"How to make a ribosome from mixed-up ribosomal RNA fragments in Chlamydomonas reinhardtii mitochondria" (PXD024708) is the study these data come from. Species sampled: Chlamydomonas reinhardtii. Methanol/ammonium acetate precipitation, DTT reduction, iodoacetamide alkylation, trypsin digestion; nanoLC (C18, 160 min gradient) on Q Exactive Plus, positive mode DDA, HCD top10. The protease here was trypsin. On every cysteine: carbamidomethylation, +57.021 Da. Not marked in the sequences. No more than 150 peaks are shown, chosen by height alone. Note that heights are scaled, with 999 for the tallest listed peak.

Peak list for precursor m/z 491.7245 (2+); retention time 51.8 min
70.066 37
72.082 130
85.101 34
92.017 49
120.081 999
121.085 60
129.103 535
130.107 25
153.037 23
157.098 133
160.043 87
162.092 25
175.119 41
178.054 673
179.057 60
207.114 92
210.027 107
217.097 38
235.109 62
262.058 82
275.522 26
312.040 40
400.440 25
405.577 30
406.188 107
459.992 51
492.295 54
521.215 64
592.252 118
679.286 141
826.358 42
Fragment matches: immonium V 72.082; immonium F 120.081; immonium F isotope 121.085; a2+ 129.103; a2+ isotope 130.107; b2+ 157.098; y1+ 175.119; internal FS-CO 207.114; internal FS-H2O 217.097; internal FS 235.109; y3+ 406.188; y4+ 521.215; y5+ 592.252; y6+ 679.286; y7+ 826.358
Proposed peptide: GVFSADACR
Probability correct: 99%
Not ruled out: n/a
Formula: C40H63N13O14S
Calculated mass: 981.4338 Da
Error: +0.6 ppm
Bond coverage: 6 of 8
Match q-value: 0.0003
Order taken from the database: G1-V2, A7-C8